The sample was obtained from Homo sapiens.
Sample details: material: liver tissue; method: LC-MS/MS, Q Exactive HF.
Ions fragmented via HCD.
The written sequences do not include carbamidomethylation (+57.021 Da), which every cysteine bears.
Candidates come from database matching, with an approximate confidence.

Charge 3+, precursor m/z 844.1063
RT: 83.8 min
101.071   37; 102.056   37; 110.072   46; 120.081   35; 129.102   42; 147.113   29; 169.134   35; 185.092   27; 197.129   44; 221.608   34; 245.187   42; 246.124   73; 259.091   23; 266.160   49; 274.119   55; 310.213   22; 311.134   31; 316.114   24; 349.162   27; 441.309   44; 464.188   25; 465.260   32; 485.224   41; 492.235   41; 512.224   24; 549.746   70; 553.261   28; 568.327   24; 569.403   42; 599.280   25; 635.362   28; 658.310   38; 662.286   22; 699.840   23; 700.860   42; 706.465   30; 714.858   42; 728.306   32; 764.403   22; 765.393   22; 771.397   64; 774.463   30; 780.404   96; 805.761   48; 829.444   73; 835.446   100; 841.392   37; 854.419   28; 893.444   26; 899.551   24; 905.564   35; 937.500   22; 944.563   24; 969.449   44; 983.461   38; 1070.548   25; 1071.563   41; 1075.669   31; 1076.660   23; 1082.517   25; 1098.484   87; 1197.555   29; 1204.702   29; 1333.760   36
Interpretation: DPGGHYTLQEVEEGLAQHKPVLL (confidence 0.99)
PTMs: none; Precursor mass error: +4.2 ppm; Matched intensity: 41%; Bond coverage: 14 of 22; From protein: Alanine--glyoxylate aminotransferase (AGXT, P21549); Measured neutral mass: 2529.297 Da; Order not fixed by the main ion series: P2-H5, Y6-T7, G14-L15, A16-Q17, P20-V21
Explained peaks: 101.071 -> immonium Q | 102.056 -> immonium E | 110.072 -> immonium H | 185.092 -> a2 | 245.187 -> y2 | 310.213 -> int(PVL) | 316.114 -> int(EEG) | 349.162 -> int(PGGH) | 441.309 -> y4 | 464.188 -> b5 | 465.260 -> int(AQHK) | 485.224 -> b9++ | 512.224 -> int(PGGHY) | 549.746 -> b10++ | 569.403 -> y5 | 599.280 -> b11++ | 706.465 -> y6 | 728.306 -> b7 | 805.761 -> y22+++ | 841.392 -> b8 | 905.564 -> y8 | 969.449 -> b9 | 1075.669 -> y10 | 1098.484 -> b10 | 1197.555 -> b11 | 1204.702 -> y11 | 1333.760 -> y12